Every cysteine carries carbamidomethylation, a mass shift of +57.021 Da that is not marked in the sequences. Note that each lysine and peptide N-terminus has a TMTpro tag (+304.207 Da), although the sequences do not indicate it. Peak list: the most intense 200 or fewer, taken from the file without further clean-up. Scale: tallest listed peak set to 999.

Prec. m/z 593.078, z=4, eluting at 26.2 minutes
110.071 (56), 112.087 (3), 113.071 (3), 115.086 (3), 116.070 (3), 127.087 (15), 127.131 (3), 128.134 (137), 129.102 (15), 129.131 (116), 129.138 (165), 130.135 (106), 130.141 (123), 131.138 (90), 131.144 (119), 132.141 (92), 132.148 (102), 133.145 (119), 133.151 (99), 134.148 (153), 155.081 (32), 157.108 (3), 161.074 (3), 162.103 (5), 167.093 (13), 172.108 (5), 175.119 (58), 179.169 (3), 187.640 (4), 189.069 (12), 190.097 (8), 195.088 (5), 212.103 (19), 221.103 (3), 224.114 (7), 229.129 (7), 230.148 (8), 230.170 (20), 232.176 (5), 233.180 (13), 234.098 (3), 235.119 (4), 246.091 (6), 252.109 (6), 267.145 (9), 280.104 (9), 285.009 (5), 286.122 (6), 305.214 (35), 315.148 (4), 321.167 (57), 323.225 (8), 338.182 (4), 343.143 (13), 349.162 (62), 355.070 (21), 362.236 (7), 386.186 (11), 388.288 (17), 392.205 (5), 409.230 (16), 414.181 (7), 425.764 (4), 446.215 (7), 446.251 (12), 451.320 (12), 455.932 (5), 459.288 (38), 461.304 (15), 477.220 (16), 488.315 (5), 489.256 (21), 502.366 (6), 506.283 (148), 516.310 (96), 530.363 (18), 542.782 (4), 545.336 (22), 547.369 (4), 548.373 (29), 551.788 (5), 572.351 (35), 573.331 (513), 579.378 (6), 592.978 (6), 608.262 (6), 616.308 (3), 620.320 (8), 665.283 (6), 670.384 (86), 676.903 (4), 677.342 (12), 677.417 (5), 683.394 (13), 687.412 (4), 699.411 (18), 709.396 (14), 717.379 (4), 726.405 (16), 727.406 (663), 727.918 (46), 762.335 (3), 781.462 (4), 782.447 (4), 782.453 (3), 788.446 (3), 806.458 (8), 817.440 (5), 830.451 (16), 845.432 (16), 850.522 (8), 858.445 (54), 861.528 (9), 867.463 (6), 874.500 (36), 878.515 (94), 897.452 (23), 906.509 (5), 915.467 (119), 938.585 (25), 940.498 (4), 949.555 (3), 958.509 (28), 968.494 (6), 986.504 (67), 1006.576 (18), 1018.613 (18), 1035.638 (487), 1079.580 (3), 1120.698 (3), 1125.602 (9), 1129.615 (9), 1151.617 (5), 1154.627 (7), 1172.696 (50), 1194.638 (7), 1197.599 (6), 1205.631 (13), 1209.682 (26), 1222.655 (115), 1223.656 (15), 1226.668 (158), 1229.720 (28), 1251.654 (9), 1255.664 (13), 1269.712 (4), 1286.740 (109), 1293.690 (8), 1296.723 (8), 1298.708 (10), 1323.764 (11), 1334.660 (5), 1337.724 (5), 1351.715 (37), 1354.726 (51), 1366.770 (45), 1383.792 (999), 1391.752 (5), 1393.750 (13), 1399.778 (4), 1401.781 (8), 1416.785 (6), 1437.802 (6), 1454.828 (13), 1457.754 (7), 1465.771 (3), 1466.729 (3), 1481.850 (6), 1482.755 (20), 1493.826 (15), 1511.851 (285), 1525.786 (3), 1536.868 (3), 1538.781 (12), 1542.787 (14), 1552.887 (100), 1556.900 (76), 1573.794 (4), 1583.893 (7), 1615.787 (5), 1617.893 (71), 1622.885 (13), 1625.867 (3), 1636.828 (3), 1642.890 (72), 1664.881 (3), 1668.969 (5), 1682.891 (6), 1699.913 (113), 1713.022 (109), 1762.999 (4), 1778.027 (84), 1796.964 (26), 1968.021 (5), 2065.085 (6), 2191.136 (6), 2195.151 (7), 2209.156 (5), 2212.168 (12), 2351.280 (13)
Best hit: PGGGPGMGAPGGHPKPPHR
Posterior probability: 99%
Alternatives: none in contention
Modified residues: only the fixed ones | Matched intensity: 78% | Protein: Splicing factor proline and glutamine rich (Sfpq, A0ABZ3NND6) | Location: 231-249 | Organism: Rattus norvegicus | Order not fixed by the main ion series: P17-H18
Annotated peaks: 175.119 y1; 409.230 y3; 506.283 y4; 938.585 y5; 1035.638 y6; 1172.696 y7; 1229.720 y8; 1286.740 y9; 1383.792 y10; 1454.828 y11; 727.918 y11²⁺; 1511.851 y12; 1642.890 y13; 1699.913 y14; 1796.964 y15; 1968.021 y18; 459.288 b2; 516.310 b3; 573.331 b4; 670.384 b5; 727.406 b6; 858.445 b7; 915.467 b8; 986.504 b9; 1197.599 b12; 1334.660 b13; 157.108 y1-H2O; 392.205 y3-NH3; 489.256 y4-NH3; 1018.613 y6-NH3; 1269.712 y9-NH3; 1366.770 y10-NH3; 1437.802 y11-NH3; 1625.867 y13-NH3; 1682.891 y14-NH3; 709.396 b6-H2O; 897.452 b8-H2O; 968.494 b9-H2O; 488.315 a3; 545.336 a4; 699.411 a6; 830.451 a7; 958.509 a9; 127.087 int(GP-CO); 155.081 int(GP); 161.074 int(GM-CO); 167.093 int(GH-CO); 189.069 int(GM); 195.088 int(GH); 212.103 int(GGP); 235.119 int(HP); 246.091 int(GMG); 252.109 int(GGH); 286.122 int(PGM); 343.143 int(GPGM); 349.162 int(PGGH); 414.181 int(PGMGA); 446.215 int(PGGHP); 502.366 int(PK-CO); 530.363 int(PK); 861.528 int(PKPPH); 878.515 int(PGGHPK); 110.071 imm H; 112.087 imm R-NH3; 305.214 whole tag; 127.131 reporter ion; 128.134 reporter ion; 129.131 reporter ion; 129.138 reporter ion; 130.135 reporter ion; 130.141 reporter ion; 131.138 reporter ion; 131.144 reporter ion; 132.141 reporter ion; 132.148 reporter ion; 133.145 reporter ion; 133.151 reporter ion; 134.148 reporter ion

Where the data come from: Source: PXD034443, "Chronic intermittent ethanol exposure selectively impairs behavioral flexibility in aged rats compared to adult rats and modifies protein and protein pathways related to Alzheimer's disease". Sampled organism(s): Rattus norvegicus. Experimental condition: material: hippocampus; time: aged (70 weeks old at start); tmt mix: ethanol gavage and water gavage rats; fraction: 10. The enzyme used for digestion was trypsin. Measurements were performed with Q Exactive HF as the instrument.